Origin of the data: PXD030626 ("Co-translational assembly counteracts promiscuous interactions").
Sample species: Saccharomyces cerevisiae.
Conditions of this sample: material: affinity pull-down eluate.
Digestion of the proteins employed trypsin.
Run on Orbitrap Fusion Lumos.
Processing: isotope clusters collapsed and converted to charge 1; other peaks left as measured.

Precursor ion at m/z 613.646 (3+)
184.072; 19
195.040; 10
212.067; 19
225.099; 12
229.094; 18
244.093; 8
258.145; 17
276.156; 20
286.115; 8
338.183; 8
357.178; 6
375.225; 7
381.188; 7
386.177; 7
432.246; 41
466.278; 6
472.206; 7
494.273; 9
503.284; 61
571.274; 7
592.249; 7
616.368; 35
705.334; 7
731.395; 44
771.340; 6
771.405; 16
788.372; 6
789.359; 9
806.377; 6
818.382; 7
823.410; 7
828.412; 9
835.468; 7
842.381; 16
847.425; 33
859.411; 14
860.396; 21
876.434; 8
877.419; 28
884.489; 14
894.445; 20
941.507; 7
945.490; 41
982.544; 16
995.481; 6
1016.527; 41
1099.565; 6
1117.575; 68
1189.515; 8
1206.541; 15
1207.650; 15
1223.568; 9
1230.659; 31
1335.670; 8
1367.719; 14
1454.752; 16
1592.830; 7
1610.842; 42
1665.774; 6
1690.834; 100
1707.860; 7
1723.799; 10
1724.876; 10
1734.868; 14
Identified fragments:
b2-NH3: 212.067
internal-SH: 225.099
b2: 229.094
y2-H2O: 258.145
y2: 276.156
b3: 286.115
internal-SHL: 338.183
internal-DLAG: 357.178
y3: 375.225
internal-GVSH: 381.188
y4: 432.246
y5: 503.284
b6-NH3: 592.249
y6: 616.368
b7-NH3: 705.334
y7: 731.395
b8-NH3: 806.377
b8: 823.410
y8-H2O: 828.412
b9-H2O: 876.434
b9-NH3: 877.419
b9: 894.445
y9: 945.490
y10: 1016.527
y11-H2O: 1099.565
y11: 1117.575
b12-NH3: 1206.541
b12: 1223.568
y12: 1230.659
y13: 1367.719
y14: 1454.752
y16-H2O: 1592.830
y16: 1610.842
y17-NH3: 1707.860
y17: 1724.876
Possible sequences:
1. NNGVSHLTAVDDLAGVEK (prob. 0.99)
Modifications: none | Calculated monoisotopic mass: 1837.9170 Da | Explained intensity: 63% | Cleavages seen: 15 of 17 | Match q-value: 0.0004 | Protein: Acetyl-CoA carboxylase (ACC1, Q00955) | Location: 1785-1802 | Taxon: Saccharomyces cerevisiae | Order taken from the database: V10-D11, E17-K18